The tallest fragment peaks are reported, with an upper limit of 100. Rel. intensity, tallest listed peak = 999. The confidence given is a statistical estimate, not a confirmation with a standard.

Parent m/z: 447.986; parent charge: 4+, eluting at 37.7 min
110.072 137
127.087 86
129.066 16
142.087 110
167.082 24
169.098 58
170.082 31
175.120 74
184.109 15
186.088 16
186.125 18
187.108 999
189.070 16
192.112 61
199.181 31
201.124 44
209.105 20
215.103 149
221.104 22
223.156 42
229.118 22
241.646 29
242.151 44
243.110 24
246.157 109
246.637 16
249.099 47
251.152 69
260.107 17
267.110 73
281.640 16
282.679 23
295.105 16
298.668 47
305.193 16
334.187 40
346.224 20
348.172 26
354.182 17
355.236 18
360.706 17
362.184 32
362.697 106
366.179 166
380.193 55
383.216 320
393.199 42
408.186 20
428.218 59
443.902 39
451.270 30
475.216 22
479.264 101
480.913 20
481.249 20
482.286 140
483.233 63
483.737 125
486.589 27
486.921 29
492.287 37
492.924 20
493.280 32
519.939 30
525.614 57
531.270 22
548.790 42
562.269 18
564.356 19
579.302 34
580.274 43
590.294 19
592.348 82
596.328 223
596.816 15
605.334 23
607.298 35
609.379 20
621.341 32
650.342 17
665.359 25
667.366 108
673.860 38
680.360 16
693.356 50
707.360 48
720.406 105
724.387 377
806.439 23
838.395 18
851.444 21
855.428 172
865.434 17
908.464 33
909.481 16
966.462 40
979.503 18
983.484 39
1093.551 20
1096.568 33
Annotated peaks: 175.120 y1, 246.157 y2, 383.216 y3, 192.112 y3 2+, 482.286 y4, 241.646 y4 2+, 596.328 y5, 298.668 y5 2+, 667.366 y6, 334.187 y6 2+, 724.387 y7, 362.697 y7 2+, 855.428 y8, 428.218 y8 2+, 983.484 y9, 1096.568 y10, 548.790 y10 2+, 605.334 y11 2+, 673.860 y12 2+, 525.614 y14 3+, 215.103 b2, 580.274 b5, 693.356 b6, 806.439 b7, 579.302 y5-NH3, 650.342 y6-NH3, 707.360 y7-NH3, 354.182 y7-NH3 2+, 838.395 y8-NH3, 966.462 y9-NH3, 483.737 y9-NH3 2+, 596.816 y11-NH3 2+, 562.269 b5-H2O, 187.108 a2, 129.066 internal GA, 186.088 internal AN, 189.070 internal MG, 201.124 internal VE-CO, 209.105 internal HA, 223.156 internal HL-CO, 229.118 internal VE, 242.151 internal LQ, 243.110 internal GAN, 249.099 internal EH-H2O, 251.152 internal HL, 260.107 internal QM, 267.110 internal EH, 355.236 internal LLQ, 362.184 internal EHL-H2O, 366.179 internal VEH, 380.193 internal EHL, 479.264 internal VEHL, 493.280 internal EHLL, 110.072 imm. H
Proposed peptide: DVVEHLLQMGANVHAR
Estimated confidence: 99%
Modified residues: none
Bonds covered: 13 of 15
Source protein: Poly [ADP-ribose] polymerase tankyrase-1 (TNKS, O95271)
Position in protein: 230-245
Species: Homo sapiens
Precursor neutral mass: 1787.915 Da
Residues the ladder does not order: D1-V2, V3-E4

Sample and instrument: Sample organism: Homo sapiens. Proteins were digested with trypsin. Acquired with HCD fragmentation.